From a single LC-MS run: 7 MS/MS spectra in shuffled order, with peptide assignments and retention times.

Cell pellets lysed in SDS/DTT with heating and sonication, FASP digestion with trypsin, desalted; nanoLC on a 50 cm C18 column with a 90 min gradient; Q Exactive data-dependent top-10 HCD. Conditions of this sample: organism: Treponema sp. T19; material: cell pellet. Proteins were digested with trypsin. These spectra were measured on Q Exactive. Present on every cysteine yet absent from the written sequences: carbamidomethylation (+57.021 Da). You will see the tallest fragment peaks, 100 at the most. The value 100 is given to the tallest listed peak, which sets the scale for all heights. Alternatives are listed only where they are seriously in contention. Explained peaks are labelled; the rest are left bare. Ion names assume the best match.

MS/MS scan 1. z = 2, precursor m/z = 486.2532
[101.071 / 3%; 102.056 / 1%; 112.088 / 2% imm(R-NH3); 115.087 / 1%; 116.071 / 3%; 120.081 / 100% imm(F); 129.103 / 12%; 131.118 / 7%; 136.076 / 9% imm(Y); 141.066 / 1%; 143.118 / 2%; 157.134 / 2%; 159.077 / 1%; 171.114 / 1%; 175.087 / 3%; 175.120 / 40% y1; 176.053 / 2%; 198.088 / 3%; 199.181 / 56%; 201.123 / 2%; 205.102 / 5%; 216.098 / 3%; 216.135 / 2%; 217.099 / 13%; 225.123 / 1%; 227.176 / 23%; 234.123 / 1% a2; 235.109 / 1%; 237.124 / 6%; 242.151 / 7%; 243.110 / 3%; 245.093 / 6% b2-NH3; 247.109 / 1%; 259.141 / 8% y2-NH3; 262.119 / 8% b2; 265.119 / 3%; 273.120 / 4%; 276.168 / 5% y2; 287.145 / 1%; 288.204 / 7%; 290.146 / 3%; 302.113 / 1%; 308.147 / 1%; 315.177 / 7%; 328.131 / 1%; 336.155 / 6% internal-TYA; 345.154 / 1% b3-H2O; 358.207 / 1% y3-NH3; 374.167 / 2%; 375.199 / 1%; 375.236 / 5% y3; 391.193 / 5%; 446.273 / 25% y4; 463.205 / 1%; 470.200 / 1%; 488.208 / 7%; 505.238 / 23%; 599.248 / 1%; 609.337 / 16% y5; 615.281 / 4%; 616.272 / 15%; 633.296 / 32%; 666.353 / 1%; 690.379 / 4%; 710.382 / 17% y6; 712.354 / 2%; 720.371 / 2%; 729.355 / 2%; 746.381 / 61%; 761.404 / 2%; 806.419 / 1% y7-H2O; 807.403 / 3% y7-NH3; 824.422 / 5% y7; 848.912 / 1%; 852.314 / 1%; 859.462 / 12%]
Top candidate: FNTYAVTR
Assignment confidence: very high, 99%
Other candidates: none
Probably mixed in: LLLQNTDR (2+, m/z 486.78): b2 227.176, y2 290.146, y3 391.193, y4 505.238, y5 633.296, y6 746.381, y7 859.462
RT (min): 32.8

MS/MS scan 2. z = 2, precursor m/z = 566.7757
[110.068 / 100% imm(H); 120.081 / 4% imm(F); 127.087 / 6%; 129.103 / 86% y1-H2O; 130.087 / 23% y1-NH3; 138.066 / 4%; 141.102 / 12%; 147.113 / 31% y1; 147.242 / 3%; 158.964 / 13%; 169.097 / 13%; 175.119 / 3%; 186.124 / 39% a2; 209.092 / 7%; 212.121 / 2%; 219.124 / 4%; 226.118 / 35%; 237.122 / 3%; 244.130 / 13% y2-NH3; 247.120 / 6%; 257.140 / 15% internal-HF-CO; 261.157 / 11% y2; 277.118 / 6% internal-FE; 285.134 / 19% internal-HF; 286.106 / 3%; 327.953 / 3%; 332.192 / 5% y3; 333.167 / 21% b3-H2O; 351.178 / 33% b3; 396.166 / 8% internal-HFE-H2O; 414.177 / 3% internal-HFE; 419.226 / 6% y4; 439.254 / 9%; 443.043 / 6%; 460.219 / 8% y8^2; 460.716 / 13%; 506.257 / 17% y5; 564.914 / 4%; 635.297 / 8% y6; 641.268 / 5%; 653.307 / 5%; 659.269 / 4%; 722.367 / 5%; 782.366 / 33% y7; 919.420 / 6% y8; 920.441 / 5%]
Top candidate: NVHFESSANK
Assignment confidence: very high, 99%
Other candidates: none
RT (min): 18.5

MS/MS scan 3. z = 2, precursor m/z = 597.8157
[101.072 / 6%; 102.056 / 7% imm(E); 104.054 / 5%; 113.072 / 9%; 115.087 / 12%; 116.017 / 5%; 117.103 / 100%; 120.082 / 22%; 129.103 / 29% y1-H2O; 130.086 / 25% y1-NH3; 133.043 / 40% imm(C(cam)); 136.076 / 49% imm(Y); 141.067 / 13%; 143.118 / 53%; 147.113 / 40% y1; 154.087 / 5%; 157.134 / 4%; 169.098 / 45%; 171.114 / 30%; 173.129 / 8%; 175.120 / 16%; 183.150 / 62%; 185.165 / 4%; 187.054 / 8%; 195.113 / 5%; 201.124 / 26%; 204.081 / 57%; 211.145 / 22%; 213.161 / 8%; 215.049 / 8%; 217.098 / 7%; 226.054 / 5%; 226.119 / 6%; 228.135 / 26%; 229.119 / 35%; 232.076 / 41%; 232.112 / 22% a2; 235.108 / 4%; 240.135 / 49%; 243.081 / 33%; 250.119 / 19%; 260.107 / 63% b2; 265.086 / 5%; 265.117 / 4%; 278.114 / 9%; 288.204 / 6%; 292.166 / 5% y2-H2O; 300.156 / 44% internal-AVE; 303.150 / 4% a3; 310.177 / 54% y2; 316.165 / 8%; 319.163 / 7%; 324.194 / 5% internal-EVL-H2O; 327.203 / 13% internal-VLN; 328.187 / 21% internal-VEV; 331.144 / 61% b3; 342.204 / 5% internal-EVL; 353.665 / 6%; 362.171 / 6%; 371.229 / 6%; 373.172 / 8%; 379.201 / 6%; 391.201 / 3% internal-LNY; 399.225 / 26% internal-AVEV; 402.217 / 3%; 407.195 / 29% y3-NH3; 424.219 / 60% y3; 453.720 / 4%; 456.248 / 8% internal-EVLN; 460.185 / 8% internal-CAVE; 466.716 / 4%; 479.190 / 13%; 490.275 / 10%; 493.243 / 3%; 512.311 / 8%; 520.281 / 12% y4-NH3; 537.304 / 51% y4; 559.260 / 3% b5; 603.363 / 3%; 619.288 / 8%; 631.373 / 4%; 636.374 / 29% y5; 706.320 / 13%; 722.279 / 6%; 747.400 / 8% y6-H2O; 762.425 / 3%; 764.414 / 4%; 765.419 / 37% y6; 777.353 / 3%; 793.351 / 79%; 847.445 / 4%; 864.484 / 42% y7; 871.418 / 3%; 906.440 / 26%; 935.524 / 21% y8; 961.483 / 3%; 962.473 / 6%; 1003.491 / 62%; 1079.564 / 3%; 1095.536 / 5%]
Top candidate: VCAVEVLNYK
Assignment confidence: very high, 99%
Other candidates: none
RT (min): 46.0

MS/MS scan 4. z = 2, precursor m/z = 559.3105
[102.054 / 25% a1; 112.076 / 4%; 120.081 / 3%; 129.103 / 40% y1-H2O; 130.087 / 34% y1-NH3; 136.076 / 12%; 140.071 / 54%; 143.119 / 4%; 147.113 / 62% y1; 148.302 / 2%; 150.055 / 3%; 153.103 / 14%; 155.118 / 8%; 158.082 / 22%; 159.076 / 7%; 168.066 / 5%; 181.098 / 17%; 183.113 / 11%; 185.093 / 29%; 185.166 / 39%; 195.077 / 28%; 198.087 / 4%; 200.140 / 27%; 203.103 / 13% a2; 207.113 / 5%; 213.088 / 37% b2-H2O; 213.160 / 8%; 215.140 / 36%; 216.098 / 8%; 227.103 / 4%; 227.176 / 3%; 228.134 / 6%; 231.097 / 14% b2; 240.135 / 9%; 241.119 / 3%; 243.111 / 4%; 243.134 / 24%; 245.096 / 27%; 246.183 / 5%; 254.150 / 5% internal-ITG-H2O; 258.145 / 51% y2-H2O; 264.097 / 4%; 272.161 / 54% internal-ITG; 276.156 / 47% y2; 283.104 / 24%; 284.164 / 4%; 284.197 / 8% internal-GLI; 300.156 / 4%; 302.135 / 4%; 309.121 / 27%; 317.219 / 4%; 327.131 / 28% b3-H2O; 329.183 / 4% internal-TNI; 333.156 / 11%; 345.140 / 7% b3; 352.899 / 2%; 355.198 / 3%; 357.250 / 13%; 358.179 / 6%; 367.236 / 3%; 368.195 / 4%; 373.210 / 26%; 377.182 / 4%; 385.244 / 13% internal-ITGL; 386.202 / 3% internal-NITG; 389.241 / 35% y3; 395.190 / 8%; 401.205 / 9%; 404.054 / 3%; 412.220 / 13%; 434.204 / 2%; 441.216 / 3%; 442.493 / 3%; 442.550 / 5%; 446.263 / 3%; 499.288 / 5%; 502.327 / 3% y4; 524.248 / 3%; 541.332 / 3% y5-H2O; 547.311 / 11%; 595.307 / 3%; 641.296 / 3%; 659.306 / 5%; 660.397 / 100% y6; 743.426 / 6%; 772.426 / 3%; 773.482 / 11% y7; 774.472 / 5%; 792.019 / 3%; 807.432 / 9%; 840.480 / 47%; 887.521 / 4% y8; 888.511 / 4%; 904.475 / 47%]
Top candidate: ETNITGLIEK
Assignment confidence: very high, 99%
Other candidates: none
Probably mixed in: VLPM(ox)LTEAVK (2+, m/z 558.82): b2 213.160, y2 246.183, y3 317.219, y4 446.263, y5 547.311, y7 807.432
RT (min): 45.2

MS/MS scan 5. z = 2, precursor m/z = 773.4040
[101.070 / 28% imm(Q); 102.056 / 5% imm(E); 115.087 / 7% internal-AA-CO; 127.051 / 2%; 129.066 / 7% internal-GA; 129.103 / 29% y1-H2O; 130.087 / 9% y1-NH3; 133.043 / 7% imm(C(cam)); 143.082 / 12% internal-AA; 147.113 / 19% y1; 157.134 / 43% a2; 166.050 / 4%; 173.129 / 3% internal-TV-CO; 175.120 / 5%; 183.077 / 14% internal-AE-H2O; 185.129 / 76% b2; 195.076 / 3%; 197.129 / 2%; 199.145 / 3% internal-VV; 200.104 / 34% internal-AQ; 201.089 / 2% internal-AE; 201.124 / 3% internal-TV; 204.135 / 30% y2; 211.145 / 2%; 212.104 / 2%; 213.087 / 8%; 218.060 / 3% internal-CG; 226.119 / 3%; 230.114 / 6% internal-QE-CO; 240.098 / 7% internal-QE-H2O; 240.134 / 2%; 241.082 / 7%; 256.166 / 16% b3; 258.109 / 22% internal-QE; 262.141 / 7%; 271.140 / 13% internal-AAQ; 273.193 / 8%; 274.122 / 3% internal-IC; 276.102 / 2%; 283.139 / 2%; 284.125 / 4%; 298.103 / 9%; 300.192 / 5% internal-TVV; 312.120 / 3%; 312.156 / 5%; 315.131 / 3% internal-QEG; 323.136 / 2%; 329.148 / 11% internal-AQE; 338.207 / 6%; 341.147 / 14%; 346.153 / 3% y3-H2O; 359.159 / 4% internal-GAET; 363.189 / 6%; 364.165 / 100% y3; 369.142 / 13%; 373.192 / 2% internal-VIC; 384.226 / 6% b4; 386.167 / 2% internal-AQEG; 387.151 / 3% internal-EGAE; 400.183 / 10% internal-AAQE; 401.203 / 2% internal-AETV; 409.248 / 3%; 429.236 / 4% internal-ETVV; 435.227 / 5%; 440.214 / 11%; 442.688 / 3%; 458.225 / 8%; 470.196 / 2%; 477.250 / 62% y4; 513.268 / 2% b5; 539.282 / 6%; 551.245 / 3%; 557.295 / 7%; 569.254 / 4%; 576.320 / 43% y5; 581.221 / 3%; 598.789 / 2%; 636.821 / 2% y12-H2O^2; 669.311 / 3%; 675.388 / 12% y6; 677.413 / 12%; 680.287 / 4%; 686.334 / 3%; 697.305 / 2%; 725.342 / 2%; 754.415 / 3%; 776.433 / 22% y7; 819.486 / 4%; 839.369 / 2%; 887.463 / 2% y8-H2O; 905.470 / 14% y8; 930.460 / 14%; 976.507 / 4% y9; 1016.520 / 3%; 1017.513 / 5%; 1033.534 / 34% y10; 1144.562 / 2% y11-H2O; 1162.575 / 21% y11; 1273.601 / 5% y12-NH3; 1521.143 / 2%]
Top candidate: IAAQEGAETVVICGK
Assignment confidence: very high, 99%
Other candidates: none
RT (min): 39.7

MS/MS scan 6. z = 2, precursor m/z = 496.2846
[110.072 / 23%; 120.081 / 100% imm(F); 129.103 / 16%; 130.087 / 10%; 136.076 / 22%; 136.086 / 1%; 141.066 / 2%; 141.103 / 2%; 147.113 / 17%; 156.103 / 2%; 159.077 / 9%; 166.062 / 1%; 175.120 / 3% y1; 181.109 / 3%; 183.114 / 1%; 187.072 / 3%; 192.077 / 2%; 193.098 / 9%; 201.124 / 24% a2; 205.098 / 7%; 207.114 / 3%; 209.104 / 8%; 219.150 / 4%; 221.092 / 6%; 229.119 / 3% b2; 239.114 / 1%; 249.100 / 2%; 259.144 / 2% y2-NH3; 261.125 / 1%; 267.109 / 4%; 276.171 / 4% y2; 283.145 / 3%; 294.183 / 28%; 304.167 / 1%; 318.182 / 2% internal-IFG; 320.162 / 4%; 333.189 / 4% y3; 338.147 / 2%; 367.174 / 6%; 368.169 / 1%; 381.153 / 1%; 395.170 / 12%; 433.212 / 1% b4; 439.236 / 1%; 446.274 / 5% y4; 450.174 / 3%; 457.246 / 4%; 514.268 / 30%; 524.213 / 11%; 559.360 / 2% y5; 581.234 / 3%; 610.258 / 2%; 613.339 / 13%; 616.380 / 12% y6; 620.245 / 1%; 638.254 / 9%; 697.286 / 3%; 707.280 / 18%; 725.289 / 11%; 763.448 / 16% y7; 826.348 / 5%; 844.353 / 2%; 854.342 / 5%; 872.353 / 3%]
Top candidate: DIFGLLGTR
Assignment confidence: very high, 99%
Other candidates: none
RT (min): 70.9

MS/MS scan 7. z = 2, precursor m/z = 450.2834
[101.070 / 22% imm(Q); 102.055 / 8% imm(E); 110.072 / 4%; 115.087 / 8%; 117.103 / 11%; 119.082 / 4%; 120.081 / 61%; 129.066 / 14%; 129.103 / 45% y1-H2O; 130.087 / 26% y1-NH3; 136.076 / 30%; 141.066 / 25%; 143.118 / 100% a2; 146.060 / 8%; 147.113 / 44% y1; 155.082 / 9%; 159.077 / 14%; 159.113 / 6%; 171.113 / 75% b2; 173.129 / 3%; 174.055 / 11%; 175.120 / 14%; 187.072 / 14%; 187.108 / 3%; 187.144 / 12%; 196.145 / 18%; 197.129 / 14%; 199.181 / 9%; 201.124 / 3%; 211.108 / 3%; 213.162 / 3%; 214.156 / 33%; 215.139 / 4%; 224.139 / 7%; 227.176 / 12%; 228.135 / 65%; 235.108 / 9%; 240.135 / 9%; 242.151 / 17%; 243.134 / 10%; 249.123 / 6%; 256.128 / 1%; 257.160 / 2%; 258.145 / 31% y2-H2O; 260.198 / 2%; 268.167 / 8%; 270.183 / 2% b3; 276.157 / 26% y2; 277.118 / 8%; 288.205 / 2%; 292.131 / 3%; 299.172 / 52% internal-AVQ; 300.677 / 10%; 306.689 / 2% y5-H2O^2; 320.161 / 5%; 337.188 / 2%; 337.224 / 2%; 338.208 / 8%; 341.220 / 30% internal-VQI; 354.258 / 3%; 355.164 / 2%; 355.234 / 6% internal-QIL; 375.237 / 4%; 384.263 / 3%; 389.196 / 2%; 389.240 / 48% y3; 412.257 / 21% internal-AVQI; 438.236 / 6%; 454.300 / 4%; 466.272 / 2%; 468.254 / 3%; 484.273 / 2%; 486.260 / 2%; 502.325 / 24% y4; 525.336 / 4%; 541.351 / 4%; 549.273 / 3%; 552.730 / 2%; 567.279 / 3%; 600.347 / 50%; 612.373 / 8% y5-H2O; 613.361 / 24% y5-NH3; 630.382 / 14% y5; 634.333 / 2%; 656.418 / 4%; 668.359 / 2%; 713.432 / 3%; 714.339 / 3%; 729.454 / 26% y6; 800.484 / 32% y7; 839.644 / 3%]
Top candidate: VAVQILEK
Assignment confidence: very high, 99%
Other candidates: none
RT (min): 38.1